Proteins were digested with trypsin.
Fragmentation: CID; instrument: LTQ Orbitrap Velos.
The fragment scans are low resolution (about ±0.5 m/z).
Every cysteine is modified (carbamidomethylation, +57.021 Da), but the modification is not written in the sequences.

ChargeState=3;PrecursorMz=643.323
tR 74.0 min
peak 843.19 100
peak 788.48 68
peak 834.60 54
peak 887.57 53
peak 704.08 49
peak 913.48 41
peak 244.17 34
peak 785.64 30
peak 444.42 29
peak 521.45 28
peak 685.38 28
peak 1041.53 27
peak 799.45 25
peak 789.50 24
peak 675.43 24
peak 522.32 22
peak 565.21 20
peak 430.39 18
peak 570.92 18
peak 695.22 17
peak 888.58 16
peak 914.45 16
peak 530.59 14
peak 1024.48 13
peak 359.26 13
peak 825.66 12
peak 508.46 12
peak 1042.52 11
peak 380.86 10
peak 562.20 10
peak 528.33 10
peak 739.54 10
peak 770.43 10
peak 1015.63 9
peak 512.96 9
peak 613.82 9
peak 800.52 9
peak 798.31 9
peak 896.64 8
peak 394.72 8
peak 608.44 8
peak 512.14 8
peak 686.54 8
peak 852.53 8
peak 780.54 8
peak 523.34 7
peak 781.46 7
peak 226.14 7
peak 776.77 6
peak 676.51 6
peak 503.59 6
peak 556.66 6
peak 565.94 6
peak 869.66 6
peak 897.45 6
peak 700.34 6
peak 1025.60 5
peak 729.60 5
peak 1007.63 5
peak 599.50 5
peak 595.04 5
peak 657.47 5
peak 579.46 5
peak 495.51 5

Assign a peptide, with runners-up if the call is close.
ERIEFLVQNNYYDPK
Conf.: secure

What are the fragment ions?
843.19 b13^2, 788.48 b6, 887.57 b7, 704.08 b11^2, 913.48 y7, 244.17 y2, 785.64 b12^2, 444.42 b7^2, 521.45 y8^2, 685.38 y5, 1041.53 y8, 799.45 y6, 789.50 b6 isotope, 675.43 b5, 522.32 y4, 570.92 y9^2, 888.58 b7 isotope, 914.45 y7 isotope, 1024.48 y8-NH3, 359.26 y3, 508.46 b8^2, 1042.52 y8 isotope, 528.33 b4, 770.43 b6-H2O, 1015.63 b8, 800.52 y6 isotope, 394.72 b6^2, 686.54 y5 isotope, 523.34 y4 isotope, 226.14 y2-H2O, 676.51 b5 isotope, 1025.60 y8-NH3 isotope, 657.47 b5-H2O

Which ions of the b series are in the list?
b4, b5, b6, b7, b8, b11, b12 and b13.

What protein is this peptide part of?
Ribonucleoside-diphosphate reductase (nrdE, Q601P3, Mesomycoplasma hyopneumoniae), residues 62 to 76.